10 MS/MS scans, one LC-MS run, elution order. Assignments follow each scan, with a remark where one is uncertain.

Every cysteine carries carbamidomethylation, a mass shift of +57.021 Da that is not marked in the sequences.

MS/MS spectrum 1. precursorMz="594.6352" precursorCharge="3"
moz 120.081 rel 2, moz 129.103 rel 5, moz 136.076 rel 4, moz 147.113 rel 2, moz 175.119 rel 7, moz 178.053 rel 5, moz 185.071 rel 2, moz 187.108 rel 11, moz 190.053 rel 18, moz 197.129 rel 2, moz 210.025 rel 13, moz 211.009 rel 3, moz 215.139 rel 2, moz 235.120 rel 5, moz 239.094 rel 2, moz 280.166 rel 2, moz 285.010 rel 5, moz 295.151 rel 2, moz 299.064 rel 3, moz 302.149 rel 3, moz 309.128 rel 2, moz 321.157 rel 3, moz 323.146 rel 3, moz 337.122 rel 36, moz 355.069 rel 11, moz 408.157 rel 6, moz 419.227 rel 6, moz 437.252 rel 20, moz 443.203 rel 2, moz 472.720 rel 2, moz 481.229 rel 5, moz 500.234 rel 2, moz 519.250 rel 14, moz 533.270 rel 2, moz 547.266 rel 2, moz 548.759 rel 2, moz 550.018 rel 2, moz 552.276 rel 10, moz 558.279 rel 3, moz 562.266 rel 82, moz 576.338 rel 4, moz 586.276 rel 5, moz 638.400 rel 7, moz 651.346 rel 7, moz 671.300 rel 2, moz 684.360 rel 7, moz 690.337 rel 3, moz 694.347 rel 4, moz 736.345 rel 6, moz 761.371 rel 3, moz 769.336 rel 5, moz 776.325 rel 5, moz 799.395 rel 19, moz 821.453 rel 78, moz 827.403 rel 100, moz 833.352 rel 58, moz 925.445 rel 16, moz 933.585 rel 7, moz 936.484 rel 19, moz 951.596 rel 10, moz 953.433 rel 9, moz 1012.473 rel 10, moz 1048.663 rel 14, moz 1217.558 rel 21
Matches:
  KGGGDRQFN(+0.98)GLVDVYR, 0.99
Labelled peaks: y1 at 175.119, y3 at 437.252, y4 at 552.276, y5 at 651.346, y7 at 821.453, y8 at 936.484, y11^2 at 684.360, y15^2 at 827.403, b9^2 at 481.229, y2-NH3 at 321.157, y9-H2O^2 at 533.270, y13-H2O^2 at 761.371, b9-NH3^2 at 472.720, internal DRQF at 547.266, imm(F) at 120.081, imm(Y) at 136.076

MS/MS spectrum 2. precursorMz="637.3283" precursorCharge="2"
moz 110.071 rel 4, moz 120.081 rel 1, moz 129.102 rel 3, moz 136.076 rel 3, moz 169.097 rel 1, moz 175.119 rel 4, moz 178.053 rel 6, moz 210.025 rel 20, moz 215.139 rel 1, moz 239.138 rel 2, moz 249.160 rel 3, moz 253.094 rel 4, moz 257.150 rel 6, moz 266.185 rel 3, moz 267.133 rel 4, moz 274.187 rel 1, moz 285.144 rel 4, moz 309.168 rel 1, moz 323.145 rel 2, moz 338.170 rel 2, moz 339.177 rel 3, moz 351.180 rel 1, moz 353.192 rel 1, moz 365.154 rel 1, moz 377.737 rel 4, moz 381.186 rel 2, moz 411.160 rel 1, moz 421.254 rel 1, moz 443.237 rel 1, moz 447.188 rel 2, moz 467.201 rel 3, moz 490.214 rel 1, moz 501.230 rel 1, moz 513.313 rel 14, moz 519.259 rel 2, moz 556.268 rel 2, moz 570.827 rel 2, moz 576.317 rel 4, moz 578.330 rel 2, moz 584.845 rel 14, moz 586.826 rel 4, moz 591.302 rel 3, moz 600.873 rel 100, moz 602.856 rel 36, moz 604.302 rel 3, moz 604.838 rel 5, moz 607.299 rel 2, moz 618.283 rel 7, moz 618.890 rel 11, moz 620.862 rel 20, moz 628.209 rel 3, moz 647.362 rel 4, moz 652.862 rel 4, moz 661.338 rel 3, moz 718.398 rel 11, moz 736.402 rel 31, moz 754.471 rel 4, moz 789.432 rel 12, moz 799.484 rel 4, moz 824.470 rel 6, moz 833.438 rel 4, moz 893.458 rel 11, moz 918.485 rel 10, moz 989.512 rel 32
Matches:
  (+42.01)-ELAEAAASWRK, 0.80
Labelled peaks: y4 at 576.317, y5 at 647.362, y6 at 718.398, y7 at 789.432, y8 at 918.485, y9 at 989.512, b2 at 285.144, b5 at 556.268, y1-H2O at 129.102, b2-H2O at 267.133, b3-H2O at 338.170, a2 at 257.150

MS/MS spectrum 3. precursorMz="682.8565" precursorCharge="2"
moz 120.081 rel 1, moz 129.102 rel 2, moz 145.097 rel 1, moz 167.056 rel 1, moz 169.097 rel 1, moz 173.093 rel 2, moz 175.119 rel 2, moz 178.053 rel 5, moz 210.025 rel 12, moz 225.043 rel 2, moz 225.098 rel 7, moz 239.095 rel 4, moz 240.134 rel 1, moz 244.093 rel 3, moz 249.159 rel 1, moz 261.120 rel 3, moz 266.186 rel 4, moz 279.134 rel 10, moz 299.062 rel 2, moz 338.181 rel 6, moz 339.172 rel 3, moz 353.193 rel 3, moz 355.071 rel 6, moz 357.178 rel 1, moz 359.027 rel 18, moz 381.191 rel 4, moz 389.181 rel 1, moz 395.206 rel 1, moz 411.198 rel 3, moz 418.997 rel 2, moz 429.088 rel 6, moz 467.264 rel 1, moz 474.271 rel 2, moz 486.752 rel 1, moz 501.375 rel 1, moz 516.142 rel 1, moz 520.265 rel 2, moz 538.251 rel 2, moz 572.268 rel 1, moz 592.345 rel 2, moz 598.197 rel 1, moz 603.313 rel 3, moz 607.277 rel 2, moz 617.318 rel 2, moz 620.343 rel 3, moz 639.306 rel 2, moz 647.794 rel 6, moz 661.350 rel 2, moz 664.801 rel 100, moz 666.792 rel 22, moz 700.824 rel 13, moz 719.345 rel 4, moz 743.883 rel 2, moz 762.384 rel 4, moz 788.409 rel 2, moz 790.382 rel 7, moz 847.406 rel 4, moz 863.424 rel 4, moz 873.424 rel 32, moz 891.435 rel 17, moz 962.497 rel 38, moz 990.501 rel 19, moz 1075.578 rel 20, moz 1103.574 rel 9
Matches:
  REQGTFATVLNQ as its M+1 isotope, 0.99
Labelled peaks: y2 at 261.120, b5 at 572.268, b6 at 719.345, b7 at 790.382, b8 at 891.435, b9 at 990.501, b10 at 1103.574, y2-NH3 at 244.093, y3-NH3 at 357.178, b8-H2O at 873.424, b9-H2O^2 at 486.752, a7 at 762.384, a9 at 962.497, imm(F) at 120.081

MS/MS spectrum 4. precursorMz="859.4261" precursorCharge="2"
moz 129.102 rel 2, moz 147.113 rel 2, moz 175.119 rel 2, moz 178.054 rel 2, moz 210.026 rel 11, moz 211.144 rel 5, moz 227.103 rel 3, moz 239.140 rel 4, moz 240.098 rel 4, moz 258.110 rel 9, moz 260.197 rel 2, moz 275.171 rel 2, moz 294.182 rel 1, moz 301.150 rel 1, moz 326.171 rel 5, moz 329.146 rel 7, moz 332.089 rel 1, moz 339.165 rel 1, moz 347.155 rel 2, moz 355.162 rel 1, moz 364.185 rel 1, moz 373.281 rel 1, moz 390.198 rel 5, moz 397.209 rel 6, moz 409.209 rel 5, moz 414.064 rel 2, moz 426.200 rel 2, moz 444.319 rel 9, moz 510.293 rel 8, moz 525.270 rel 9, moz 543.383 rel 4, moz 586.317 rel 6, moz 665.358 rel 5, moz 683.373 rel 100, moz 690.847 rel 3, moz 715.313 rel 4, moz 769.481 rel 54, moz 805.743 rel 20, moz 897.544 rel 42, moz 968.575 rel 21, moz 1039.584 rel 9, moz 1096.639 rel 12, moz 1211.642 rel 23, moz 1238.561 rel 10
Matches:
  SSTACN(+0.98)GAAGAPEVAILK, 0.90
Labelled peaks: y1 at 147.113, y2 at 260.197, y3 at 373.281, y4 at 444.319, y5 at 543.383, y7 at 769.481, y9 at 897.544, y10 at 968.575, y12 at 1096.639, b4 at 347.155, y1-H2O at 129.102, b3-H2O at 258.110, b4-H2O at 329.146, internal PE at 227.103, internal PEV at 326.171, internal GAPE at 355.162, internal APEV at 397.209, internal PEVAI at 510.293

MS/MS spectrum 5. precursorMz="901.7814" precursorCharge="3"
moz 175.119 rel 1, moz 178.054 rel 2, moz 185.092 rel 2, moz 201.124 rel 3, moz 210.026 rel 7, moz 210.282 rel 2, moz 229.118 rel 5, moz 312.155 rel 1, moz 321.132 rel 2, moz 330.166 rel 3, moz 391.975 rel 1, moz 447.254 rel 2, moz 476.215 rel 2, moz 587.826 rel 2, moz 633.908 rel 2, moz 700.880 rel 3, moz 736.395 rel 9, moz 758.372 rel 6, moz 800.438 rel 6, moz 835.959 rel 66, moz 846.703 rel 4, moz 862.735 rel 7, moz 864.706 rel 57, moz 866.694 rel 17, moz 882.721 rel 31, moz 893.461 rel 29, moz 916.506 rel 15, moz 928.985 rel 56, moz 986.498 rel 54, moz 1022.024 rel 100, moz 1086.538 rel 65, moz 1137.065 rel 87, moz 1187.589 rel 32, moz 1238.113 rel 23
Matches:
  VETTTEADADAKAVQAADAGRAW(+15.99)LAR, 0.65
Labelled peaks: y1 at 175.119, y8 at 916.506, y13^2 at 700.880, y14^2 at 736.395, y15^2 at 800.438, y16^2 at 835.959, y17^2 at 893.461, y18^2 at 928.985, y19^2 at 986.498, y20^2 at 1022.024, y21^2 at 1086.538, y22^2 at 1137.065, y23^2 at 1187.589, y24^2 at 1238.113, b2 at 229.118, b3 at 330.166, b3-H2O at 312.155, a2 at 201.124

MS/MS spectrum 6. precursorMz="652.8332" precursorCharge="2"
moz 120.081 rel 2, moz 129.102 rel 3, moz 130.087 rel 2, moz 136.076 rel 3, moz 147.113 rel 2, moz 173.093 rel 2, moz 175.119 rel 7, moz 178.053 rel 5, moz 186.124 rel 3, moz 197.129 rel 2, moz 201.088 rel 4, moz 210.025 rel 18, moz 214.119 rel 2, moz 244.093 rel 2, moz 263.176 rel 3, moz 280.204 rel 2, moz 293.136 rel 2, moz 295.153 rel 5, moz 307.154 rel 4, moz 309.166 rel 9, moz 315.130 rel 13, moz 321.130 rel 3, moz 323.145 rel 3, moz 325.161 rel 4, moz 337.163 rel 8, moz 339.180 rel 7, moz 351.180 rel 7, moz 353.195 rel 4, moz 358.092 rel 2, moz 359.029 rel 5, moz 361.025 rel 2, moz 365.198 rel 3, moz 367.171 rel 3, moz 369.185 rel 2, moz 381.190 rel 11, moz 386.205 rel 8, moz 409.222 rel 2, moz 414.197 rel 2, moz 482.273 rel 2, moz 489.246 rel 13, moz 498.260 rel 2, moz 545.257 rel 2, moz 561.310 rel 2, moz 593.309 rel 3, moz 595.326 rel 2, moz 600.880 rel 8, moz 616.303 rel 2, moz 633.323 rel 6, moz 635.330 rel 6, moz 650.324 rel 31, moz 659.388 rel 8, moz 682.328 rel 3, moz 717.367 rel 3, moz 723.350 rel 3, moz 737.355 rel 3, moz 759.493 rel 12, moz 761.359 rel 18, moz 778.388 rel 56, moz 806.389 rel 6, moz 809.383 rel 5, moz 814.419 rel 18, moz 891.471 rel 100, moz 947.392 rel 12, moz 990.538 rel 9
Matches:
  AENVLQGSW(+31.99)LR, 0.85
Labelled peaks: y1 at 175.119, y4 at 593.309, y5 at 650.324, y6 at 778.388, y7 at 891.471, y8 at 990.538, b2 at 201.088, b3 at 315.130, b4 at 414.197, y3-NH3 at 489.246, y6-NH3 at 761.359, a2 at 173.093, a4 at 386.205, internal NV-CO at 186.124, internal NV at 214.119, internal EN at 244.093

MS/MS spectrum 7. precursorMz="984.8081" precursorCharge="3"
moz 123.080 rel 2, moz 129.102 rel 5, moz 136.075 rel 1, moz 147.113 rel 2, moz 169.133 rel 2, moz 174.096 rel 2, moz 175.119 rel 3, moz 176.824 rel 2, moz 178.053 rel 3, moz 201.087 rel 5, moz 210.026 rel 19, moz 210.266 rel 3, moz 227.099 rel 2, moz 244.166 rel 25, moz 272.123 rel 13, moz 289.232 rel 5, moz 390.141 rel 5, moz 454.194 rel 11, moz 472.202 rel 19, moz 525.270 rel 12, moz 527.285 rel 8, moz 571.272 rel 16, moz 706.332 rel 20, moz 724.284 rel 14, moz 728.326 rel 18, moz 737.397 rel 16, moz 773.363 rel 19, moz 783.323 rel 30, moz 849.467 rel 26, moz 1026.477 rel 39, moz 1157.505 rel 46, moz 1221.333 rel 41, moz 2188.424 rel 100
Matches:
  EAAEAVPVKPAAGDLCTIMYTSGTTGDPK as its M+2 isotope, 0.90
Labelled peaks: y1 at 147.113, y2 at 244.166, y10 at 1026.477, y11 at 1157.505, b2 at 201.087, b3 at 272.123, b5 at 472.202, b6 at 571.272, y1-H2O at 129.102, b5-H2O at 454.194, imm(Y) at 136.075

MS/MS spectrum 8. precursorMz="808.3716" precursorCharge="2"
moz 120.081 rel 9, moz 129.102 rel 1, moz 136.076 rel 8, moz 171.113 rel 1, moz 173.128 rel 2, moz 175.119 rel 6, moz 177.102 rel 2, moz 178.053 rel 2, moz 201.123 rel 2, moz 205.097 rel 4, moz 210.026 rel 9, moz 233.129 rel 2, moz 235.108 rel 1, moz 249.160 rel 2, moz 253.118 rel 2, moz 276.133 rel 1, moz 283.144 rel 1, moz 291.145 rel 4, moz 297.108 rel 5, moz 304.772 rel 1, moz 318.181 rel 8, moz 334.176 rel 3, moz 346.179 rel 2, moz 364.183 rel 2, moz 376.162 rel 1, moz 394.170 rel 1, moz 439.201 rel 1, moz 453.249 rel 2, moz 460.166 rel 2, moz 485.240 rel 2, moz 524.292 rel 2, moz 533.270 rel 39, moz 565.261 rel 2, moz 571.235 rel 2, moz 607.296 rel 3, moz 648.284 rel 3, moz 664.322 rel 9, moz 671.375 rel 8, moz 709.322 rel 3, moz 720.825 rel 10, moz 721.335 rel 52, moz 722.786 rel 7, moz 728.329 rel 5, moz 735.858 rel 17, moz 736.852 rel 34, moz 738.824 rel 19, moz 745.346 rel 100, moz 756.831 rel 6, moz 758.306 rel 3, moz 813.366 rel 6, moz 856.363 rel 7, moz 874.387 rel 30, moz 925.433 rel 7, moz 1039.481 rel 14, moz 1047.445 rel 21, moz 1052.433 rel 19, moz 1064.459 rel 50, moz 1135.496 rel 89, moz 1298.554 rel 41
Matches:
  FGLYAW(+3.99)EPDGSVDR, 0.90
Labelled peaks: y1 at 175.119, y5 at 533.270, y6 at 648.284, y7 at 745.346, y8 at 874.387, y9 at 1064.459, y10 at 1135.496, y11 at 1298.554, b2 at 205.097, b3 at 318.181, y7-NH3 at 728.329, y8-H2O at 856.363, y9-NH3 at 1047.445, a2 at 177.102, internal GL at 171.113, internal YA at 235.108, internal GLY at 334.176, internal PDGSVD at 571.235, imm(F) at 120.081, imm(Y) at 136.076

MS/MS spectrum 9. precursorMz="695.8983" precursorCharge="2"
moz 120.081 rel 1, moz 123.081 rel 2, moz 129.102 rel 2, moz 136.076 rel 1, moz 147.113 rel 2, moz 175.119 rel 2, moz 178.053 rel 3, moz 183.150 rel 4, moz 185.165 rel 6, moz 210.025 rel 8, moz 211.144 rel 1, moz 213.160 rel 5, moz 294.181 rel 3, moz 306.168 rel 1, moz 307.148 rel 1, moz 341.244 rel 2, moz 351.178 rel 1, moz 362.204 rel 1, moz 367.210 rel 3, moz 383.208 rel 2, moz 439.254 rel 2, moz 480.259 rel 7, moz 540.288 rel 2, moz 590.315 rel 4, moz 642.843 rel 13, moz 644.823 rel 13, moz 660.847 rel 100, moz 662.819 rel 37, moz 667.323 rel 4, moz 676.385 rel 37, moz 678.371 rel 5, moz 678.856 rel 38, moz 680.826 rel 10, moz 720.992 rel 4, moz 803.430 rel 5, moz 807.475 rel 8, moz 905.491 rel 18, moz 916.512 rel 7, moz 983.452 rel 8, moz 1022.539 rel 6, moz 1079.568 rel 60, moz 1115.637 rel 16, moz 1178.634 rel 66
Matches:
  LVVGPSLDLLSQK with a sodium ion in place of a proton (+21.982 Da); the site is not settled, 0.90
Labelled peaks: y1 at 147.113, y3 at 362.204, y9 at 1022.539, y10 at 1079.568, y10^2 at 540.288, y11 at 1178.634, b2 at 213.160, b8 at 803.430, b9 at 916.512, y1-H2O at 129.102, a2 at 185.165

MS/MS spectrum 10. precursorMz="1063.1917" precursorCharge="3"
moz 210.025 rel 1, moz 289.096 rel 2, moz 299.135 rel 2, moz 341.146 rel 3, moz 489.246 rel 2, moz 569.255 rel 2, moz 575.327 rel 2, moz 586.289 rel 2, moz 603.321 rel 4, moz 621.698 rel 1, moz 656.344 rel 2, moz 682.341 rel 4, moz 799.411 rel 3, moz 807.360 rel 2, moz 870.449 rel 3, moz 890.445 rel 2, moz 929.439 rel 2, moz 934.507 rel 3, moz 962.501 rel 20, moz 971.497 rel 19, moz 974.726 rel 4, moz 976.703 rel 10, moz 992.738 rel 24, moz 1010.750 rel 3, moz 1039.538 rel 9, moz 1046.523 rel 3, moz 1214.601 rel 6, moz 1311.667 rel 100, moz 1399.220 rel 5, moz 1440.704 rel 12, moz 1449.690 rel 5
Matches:
  GACTPQDVEIYKAALQEPGSVTAALNYYR as its M+2 isotope, 0.85
Labelled peaks: y6 at 799.411, y7 at 870.449, y8 at 971.497, y11 at 1214.601, y12 at 1311.667, y12^2 at 656.344, y13 at 1440.704, b3 at 289.096, b17-NH3^2 at 929.439, internal PQD at 341.146, internal PQDVE at 569.255, internal PQDVEI at 682.341

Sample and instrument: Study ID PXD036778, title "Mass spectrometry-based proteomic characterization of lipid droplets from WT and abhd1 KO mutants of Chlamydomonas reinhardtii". The biological material was derived from Chlamydomonas reinhardtii. Sample details: material: isolated lipid droplets; treatment: nitrogen starvation; genotype: wild type. Digested with trypsin. Mass spectrometer used: Q Exactive HF.